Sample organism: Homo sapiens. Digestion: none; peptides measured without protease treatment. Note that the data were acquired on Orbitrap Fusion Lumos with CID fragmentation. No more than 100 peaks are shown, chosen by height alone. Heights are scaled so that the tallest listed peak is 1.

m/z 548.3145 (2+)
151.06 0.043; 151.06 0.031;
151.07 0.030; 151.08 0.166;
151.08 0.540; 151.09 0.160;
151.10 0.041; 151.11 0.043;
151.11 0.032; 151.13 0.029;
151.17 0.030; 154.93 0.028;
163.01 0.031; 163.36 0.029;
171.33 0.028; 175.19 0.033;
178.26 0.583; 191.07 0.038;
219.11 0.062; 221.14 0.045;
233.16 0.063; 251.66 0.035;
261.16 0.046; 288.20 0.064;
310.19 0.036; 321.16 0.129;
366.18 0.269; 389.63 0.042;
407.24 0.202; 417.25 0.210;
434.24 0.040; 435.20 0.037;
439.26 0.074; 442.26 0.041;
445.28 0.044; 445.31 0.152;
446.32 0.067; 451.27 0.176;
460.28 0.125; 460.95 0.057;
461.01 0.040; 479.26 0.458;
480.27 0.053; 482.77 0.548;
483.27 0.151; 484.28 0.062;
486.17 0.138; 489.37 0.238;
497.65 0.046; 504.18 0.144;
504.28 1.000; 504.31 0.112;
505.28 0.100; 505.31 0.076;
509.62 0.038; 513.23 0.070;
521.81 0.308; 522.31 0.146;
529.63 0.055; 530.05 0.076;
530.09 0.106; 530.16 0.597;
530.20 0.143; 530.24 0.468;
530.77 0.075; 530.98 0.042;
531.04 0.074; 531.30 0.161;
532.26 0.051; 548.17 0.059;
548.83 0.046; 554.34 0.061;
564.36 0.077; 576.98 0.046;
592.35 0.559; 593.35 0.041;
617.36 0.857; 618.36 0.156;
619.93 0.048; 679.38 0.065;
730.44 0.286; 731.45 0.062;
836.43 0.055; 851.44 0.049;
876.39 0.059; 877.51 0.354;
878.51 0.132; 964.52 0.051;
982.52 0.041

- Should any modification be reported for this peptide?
  Nope.

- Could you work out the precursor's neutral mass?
  Neutral mass = 2 × (m/z − 1.00728) = 1094.614 Da.

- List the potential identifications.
  #1 FAFLISERL, 99%

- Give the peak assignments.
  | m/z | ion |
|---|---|
| 219.11 | b2 |
| 233.16 | int(FL-CO) |
| 261.16 | int(FL) |
| 288.20 | y2 |
| 366.18 | b3 |
| 417.25 | y3 |
| 439.26 | y7^2+ |
| 445.28 | int(AFLI) |
| 451.27 | a4 |
| 479.26 | b4 |
| 480.27 | b4 iso1 |
| 482.77 | b8^2+ |
| 483.27 | b8^2+ iso1 |
| 504.28 | y4 |
| 505.28 | y4 iso1 |
| 564.36 | a5 |
| 592.35 | b5 |
| 593.35 | b5 iso1 |
| 617.36 | y5 |
| 618.36 | y5 iso1 |
| 679.38 | b6 |
| 730.44 | y6 |
| 731.45 | y6 iso1 |
| 877.51 | y7 |
| 878.51 | y7 iso1 |
| 964.52 | b8 |

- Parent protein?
  Transmembrane protein 69 (TMEM69, Q5SWH9), residues 174 to 182.

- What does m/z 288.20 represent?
  Identity of m/z 288.20: y2 - the last 2 residues (RL), charge 1+.

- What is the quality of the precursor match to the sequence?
  From the calculated m/z, 548.3135, an error of +1.8 ppm follows.